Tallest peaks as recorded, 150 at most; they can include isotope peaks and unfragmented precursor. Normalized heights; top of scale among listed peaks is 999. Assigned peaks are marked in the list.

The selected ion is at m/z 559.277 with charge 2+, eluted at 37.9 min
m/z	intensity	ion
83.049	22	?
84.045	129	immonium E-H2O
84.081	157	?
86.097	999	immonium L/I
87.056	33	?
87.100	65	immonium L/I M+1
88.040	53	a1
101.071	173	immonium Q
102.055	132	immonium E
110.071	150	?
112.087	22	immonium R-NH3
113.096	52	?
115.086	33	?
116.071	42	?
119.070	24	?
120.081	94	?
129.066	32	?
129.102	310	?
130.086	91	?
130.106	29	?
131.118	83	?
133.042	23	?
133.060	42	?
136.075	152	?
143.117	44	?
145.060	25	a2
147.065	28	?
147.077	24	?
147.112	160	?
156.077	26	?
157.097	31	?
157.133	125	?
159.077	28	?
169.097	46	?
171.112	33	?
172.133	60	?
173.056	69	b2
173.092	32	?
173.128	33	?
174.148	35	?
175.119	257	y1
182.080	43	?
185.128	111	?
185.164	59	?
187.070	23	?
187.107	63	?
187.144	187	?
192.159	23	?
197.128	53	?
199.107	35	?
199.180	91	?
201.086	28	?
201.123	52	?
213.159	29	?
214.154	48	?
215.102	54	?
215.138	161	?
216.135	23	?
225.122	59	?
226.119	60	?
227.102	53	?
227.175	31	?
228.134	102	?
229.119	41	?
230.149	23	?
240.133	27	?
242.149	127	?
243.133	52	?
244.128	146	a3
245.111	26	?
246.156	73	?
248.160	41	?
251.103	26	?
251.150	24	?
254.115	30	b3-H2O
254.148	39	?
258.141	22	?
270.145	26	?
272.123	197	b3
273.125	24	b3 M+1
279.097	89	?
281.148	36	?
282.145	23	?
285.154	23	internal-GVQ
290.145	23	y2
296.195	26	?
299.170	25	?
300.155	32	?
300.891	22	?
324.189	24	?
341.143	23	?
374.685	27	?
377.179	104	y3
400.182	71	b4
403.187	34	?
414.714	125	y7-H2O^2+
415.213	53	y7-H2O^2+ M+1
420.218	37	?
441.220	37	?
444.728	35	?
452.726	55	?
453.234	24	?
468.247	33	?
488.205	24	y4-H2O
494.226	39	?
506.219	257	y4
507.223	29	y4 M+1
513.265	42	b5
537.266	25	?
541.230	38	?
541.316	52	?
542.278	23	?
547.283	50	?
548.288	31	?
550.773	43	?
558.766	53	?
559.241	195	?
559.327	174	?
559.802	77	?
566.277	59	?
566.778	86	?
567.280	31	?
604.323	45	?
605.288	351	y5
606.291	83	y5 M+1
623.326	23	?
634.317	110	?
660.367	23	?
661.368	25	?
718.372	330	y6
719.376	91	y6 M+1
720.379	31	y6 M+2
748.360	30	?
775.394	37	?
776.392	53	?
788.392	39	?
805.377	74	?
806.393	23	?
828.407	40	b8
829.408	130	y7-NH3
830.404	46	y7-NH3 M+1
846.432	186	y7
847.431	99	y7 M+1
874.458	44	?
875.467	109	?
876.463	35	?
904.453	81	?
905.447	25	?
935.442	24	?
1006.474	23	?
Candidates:
- DGVQLVESN[+0.9840]R - very high, 98%
Chemical formula: C45H76N14O19 | Intensity explained: 41% | Backbone bonds with an ion: 8 of 9 | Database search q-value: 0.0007 | Order not fixed by the main ion series: D1-G2

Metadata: Biological source: Cricetulus griseus. Recorded for this sample: strain: CHO cells; material: cells; extract: cell surface capture N-glycopeptides (biotin hydrazide, streptavidin, PNGaseF release). Digested with trypsin. The spectra were recorded on Q Exactive HF-X.